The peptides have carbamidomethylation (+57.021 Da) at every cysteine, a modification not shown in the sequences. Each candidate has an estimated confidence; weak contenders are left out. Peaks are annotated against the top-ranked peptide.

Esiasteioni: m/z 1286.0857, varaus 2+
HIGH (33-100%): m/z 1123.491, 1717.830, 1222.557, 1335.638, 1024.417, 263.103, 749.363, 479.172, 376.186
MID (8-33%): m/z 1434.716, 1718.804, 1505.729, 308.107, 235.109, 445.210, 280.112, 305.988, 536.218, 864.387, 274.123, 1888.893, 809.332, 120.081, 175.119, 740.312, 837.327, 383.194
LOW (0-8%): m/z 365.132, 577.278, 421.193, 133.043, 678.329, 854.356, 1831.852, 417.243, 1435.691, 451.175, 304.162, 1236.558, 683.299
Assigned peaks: y1+ = 175.119; y2+ = 304.162; y3+ = 417.243; y4+ = 577.278; y5+ = 678.329; y6+ = 749.363; y7+ = 864.387; y8+ = 1024.417; y9+ = 1123.491; y10+ = 1222.557; y11+ = 1335.638; y12+ = 1434.716; y13+ = 1505.729; y15+ = 1717.830; y16+ = 1831.852; y17+ = 1888.893; b2+ = 263.103; b3+ = 376.186; b4+ = 536.218; b5+ = 683.299; b6+ = 740.312; b7+ = 854.356; b11+ = 1236.558; b7-NH3+ = 837.327; a2+ = 235.109; int(IC) = 274.123; int(CF-CO) = 280.112; int(CF) = 308.107; int(PDAV) = 383.194; int(FIC) = 421.193; int(CFGN) = 479.172; imm. F = 120.081; imm. C(cam) = 133.043
Peptide: DFICFGNPDAVIVVCDATCLER, probability 99%
Formula: C110H171N29O36S3 | Intensity explained: 90% | Protein match: Ferrous iron transport protein B (feoB, Q18C39) | Location: 97-118 | Species: Clostridioides difficile

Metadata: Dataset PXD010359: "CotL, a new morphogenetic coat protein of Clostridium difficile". Taxon: Clostridioides difficile 630. Sample details: strain: 630; material: spores; extract: total spore proteins, urea 8 M. Digestion was done with trypsin. The measurements used Q Exactive HF as the mass spectrometer and HCD for fragmentation.